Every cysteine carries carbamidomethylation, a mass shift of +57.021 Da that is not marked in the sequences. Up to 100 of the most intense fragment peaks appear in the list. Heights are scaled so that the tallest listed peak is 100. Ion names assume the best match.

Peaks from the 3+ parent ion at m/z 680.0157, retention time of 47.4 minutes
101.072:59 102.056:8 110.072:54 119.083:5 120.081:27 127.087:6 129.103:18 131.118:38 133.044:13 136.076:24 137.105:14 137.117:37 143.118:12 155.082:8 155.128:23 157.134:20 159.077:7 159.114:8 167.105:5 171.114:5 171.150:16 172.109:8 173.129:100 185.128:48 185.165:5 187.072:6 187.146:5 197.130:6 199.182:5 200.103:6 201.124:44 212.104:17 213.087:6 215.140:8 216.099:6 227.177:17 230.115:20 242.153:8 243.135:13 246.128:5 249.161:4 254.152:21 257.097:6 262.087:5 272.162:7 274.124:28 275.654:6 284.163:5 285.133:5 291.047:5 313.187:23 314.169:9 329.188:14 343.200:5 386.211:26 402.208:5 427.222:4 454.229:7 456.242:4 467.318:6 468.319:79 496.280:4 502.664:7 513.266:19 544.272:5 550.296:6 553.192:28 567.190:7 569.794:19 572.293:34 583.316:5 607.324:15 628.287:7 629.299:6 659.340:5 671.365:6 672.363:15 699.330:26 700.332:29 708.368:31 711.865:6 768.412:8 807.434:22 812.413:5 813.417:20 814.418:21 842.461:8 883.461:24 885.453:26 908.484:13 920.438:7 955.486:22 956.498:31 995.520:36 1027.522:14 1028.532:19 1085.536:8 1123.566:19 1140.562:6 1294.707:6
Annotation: 185.128 is y1 | 314.169 is y2 | 550.296 is y4 | 275.654 is y4 2+ | 607.324 is y5 | 708.368 is y6 | 807.434 is y7 | 908.484 is y8 | 995.520 is y9 | 1123.566 is y10 | 711.865 is y13 2+ | 768.412 is y14 2+ | 274.124 is b2 | 813.417 is b15 2+ | 246.128 is a2 | 343.200 is internal TQL | 101.072 is immonium Q | 102.056 is immonium E | 110.072 is immonium H | 133.044 is immonium C(cam)
Proposed sequence: LCTQLEGLQSTVTGHVER(+10) - 0.99
Theoretical neutral mass: 2037.0189 Da
Share of listed intensity explained: 26%
Bond coverage: 13 of 17
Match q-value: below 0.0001
From protein: Enhancer of mRNA-decapping protein 4 (EDC4, Q6P2E9)
Precursor neutral mass: 2037.025 Da

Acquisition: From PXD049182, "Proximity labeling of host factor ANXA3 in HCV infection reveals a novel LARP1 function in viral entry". Sample conditions: organism: Homo sapiens; hepatitis C virus; strain: Huh7.5; material: cell lysate streptavidin pull-down; extract: biotinylated proteins, streptavidin enrichment, in-gel trypsin digest. Digestion was done with trypsin. Spectra were acquired by HCD fragmentation; the instrument was Q Exactive.